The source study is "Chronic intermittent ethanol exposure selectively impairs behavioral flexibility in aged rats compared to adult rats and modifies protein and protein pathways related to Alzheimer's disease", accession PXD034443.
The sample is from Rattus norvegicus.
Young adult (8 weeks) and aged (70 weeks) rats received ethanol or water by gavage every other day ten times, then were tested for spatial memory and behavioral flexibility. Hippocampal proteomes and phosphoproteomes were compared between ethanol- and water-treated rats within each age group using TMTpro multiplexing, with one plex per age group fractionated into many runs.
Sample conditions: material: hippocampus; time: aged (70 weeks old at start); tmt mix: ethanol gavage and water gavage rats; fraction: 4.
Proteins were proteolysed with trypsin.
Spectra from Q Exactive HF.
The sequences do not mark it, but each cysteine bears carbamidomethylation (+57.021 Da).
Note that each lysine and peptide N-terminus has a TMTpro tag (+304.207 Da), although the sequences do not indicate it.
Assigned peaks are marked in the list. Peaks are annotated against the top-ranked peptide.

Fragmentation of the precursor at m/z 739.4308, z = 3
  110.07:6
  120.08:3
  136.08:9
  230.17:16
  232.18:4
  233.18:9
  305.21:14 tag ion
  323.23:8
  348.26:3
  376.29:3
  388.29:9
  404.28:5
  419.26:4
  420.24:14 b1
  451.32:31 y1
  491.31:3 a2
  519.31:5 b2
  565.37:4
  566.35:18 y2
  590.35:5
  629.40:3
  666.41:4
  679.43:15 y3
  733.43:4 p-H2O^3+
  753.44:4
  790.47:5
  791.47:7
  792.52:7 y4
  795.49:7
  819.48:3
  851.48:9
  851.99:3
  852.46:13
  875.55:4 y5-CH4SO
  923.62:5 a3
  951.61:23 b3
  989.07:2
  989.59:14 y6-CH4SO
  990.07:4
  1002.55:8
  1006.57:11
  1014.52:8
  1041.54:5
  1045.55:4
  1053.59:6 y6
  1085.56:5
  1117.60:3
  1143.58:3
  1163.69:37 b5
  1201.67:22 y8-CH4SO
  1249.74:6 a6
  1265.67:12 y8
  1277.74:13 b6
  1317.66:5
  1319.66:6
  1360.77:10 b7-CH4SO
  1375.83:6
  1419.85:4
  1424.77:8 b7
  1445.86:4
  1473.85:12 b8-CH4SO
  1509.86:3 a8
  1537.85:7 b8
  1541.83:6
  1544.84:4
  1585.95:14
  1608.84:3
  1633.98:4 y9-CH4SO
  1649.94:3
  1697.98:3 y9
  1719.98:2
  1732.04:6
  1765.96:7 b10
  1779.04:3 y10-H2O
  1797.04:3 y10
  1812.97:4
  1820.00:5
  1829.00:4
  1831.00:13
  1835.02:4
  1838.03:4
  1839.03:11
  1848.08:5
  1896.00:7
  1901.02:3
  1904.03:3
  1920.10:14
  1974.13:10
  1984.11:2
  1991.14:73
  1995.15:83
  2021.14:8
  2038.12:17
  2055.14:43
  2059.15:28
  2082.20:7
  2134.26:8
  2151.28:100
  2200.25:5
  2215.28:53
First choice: DVKPDNM(ox)LLDK (high)
Modifications: oxidation on M7
Elemental formula: C79[13C]21H169N17[15N]6O29S
Precursor error: +0.1 ppm
Explained intensity: 29%
Neutral mass: 2215.271 Da
Order taken from the database: P4-D5